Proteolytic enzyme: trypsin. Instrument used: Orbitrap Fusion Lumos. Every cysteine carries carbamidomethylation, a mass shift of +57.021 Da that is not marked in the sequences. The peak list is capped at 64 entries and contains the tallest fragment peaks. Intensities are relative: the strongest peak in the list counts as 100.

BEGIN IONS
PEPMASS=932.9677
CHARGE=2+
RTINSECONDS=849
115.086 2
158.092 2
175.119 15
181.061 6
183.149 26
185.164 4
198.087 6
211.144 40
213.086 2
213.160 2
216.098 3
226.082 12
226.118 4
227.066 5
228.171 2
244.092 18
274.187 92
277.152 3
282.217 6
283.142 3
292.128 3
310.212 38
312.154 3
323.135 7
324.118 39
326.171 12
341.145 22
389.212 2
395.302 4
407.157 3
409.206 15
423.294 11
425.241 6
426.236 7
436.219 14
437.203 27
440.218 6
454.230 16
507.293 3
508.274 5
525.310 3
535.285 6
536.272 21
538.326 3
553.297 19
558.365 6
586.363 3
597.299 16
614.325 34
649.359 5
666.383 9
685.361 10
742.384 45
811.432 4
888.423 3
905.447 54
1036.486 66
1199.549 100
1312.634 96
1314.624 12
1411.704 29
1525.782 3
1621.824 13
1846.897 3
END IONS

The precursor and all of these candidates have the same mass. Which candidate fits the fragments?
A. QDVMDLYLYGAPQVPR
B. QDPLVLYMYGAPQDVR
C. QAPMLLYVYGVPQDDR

B, i.e. QDPLVLYMYGAPQDVR. Series b and y, matched ions: 4 for A, 16 for B and 1 for C.

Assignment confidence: very strong
Assigned peaks: y1 (175.119), y2 (274.187), y3 (389.212), y5 (614.325), y6 (685.361), y7 (742.384), y8 (905.447), y9 (1036.486), y10 (1199.549), y11 (1312.634), y12 (1411.704), b2 (244.092), b3 (341.145), b4 (454.230), b5 (553.297), b6 (666.383), y1-17 (158.092), y5-17 (597.299), y8-17 (888.423), b2-18 (226.082), b2-17 (227.066), b3-18 (323.135), b3-17 (324.118), b4-18 (436.219), b4-17 (437.203), b5-18 (535.285), b5-17 (536.272), b6-17 (649.359), a2 (216.098), a4 (426.236), internal PL-28 (183.149), internal LV-28 (185.164), internal PL (211.144), internal DP (213.086), internal LV (213.160), internal PQ (226.118), internal LY (277.152), internal YGA (292.128), internal PLV (310.212), internal DPL (326.171), internal PLVL (423.294), internal DPLV (425.241), internal PLVLY (586.363)